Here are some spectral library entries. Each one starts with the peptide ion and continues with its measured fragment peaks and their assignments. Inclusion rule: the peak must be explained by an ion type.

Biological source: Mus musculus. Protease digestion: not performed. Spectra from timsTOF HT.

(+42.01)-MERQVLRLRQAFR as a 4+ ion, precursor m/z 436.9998
```text
322.188 : 29 y2
361.476 : 34 y11++++
393.224 : 41 y3
408.904 : 28 b9+++
414.211 : 12 int. ERQ
429.601 : 14 y10+++
432.494 : 22 precursor-H2O++++
432.743 : 12 precursor-NH3++++
459.203 : 26 b3
465.275 : 65 y7-NH3++
478.261 : 16 b7++
504.255 : 19 y4-NH3
521.284 : 52 y4
521.817 : 100 y8-NH3++
524.643 : 15 y12+++
559.268 : 14 a4
571.352 : 56 y9-NH3++
587.262 : 48 b4
604.338 : 14 b9-NH3++
612.860 : 14 b9++
635.380 : 51 y10-NH3++
660.359 : 18 y5-NH3
686.329 : 20 b5
773.438 : 18 y6-NH3
```
Confidence: 99%